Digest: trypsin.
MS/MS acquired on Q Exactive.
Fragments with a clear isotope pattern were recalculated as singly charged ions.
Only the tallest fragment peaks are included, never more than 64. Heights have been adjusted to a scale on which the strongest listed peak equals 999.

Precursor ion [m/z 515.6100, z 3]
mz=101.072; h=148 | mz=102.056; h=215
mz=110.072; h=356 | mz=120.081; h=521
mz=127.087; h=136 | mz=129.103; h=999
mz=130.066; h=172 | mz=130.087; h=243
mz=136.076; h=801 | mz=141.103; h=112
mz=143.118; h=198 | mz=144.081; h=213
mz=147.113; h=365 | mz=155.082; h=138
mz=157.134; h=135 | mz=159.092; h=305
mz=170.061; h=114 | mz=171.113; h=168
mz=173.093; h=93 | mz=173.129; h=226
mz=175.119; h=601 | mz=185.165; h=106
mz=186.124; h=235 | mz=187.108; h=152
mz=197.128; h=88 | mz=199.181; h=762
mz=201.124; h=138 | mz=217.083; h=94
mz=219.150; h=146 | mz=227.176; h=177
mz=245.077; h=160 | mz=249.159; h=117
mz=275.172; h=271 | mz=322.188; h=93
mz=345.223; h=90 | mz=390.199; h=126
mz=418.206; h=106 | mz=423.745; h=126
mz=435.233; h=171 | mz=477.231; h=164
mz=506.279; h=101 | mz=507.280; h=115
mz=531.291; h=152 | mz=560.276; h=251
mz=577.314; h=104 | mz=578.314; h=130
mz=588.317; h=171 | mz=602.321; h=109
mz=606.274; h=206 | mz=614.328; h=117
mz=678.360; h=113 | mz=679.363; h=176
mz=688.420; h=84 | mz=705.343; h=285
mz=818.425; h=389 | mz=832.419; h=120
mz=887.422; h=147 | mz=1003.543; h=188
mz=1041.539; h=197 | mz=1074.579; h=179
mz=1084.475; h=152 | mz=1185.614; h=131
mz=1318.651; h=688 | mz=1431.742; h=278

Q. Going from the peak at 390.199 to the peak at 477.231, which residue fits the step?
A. The gap amounts to 87.032; the matching residue is serine (S) at residue mass 87.032.

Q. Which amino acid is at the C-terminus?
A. Lysine, written K.

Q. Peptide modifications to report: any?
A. Yes. Modification list: deamidation on N12.

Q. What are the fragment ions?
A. y1 147.113, y3 275.172, y4 390.199, y5 477.231, y6 606.274, y7 705.343, y8 818.425, y10 1003.543, y11 1074.579, y12^2 602.321, y13 1318.651, y14 1431.742, b2 227.176, b11^2 578.314, y1-18 129.103, y1-17 130.087, y2-17 201.124, y12-18 1185.614, a2 199.181, E immonium 102.056

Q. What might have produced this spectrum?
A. LLDEAGKLVESN(deam)GAK - 0.99

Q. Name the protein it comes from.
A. arginine--tRNA ligase (Tb11.46.0008, Q386W0), residues 280 to 294.

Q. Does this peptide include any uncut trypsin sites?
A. 1; cleavage was missed after K7.

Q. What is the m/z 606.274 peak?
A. Identity of m/z 606.274: y6 - the last 6 residues (ESNGAK), charge 1+.